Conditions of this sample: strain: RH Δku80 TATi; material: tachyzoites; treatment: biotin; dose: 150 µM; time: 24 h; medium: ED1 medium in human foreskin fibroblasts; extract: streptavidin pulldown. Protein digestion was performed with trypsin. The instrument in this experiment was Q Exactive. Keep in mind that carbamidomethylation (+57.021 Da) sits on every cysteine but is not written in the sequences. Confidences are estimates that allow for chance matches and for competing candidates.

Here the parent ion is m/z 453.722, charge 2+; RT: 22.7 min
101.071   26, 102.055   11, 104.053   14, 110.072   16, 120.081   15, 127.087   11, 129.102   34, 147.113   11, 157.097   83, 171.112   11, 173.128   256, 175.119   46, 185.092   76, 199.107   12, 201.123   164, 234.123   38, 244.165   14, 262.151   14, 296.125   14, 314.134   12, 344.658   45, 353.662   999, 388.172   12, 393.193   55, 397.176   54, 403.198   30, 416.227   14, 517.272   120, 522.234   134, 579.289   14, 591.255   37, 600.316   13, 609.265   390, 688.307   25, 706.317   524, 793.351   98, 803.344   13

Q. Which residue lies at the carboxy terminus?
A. Arginine, i.e. R.

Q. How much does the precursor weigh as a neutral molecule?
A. 905.429 Da, which is the difference m/z − 1.00728 multiplied by 2.

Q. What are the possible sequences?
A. ISPSEMSR
Assignment confidence: firm, 99%

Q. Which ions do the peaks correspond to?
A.
y6^2: 353.662
y6: 706.317
y5: 609.265
a2: 173.128
b2: 201.123
y4: 522.234
y7: 793.351
int. SP-CO: 157.097
int. SP: 185.092
y3: 393.193
y7^2: 397.176
y1: 175.119
y6-H2O^2: 344.658
y5-H2O: 591.255
y6-H2O: 688.307
y2: 262.151
int. PSE-H2O: 296.125
Imm-M: 104.053
y7-H2O^2: 388.172
int. PSE: 314.134
Imm-E: 102.055

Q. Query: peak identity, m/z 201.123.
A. It is b2 at m/z 201.123: the first 2 residues (IS), charge 1+.

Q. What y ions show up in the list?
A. y1, y2, y3, y4, y5, y6 and y7.